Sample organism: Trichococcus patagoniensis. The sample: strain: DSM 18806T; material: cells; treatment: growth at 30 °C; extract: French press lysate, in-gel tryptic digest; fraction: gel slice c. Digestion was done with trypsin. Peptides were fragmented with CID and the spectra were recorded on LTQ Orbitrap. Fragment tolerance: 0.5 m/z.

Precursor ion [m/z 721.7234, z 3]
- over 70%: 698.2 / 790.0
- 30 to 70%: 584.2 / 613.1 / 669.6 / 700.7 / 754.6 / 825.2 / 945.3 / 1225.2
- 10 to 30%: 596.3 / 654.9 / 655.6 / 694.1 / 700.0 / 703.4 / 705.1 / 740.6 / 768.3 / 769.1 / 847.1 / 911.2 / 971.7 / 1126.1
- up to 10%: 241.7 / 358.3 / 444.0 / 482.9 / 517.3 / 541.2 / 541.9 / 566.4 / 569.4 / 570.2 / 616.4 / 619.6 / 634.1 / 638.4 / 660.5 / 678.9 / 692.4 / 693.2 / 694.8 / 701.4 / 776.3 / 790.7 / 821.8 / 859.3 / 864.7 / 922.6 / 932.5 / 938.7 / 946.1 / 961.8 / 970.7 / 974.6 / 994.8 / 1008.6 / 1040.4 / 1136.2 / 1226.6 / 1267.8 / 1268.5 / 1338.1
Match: GAINDVNANDAAVIGIAPNVVR
Assignment confidence: 0.99
Modifications: none; Formula: C92H155N29O31; Calculated mass: 2162.1444 Da; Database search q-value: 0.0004; Protein's organism: Trichococcus patagoniensis; Observed mass: 2162.148 Da
Labelled peaks:
584.2 y5
654.9 y6
768.3 y7
825.2 y8
705.1 y14 2+
740.6 y15 2+
847.1 y17 2+
961.8 y19 2+
241.7 b3
1126.1 b12
1225.2 b13
613.1 b13 2+
669.6 b14 2+
698.2 b15 2+
754.6 b16 2+
790.0 b17 2+
945.3 b20 2+
994.8 b21 2+
660.5 b14-H2O 2+